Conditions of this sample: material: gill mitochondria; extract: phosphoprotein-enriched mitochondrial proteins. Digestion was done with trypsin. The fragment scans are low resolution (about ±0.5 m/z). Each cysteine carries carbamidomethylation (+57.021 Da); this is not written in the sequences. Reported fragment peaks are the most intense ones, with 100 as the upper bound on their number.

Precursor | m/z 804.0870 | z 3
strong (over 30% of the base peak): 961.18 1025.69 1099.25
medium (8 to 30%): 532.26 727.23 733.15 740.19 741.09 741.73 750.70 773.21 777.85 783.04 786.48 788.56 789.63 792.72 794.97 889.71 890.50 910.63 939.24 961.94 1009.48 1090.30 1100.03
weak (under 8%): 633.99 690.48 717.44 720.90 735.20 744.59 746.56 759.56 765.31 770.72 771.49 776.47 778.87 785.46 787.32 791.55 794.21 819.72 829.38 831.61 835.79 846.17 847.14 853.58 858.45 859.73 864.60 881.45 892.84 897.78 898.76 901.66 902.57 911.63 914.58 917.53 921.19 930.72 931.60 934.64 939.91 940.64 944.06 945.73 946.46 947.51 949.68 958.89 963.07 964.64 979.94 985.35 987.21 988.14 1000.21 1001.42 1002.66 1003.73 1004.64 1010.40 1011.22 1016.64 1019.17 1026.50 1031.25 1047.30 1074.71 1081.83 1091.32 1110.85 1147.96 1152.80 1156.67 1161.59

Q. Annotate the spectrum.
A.
  733.15 y19+++
  740.19 y13++
  750.70 b14++
  789.63 y14++
  910.63 y16++
  961.18 y17++
  1025.69 y18++
  1090.30 y19-H2O++
  1099.25 y19++

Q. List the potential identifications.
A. VNFETNQVVLGGIKDFMTEIR [high, 99%]

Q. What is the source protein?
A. glutamine--fructose-6-phosphate transaminase (isomerizing) (CGI_10020409, K1QYG7), residues 341 to 361 (shared; other genes: 11).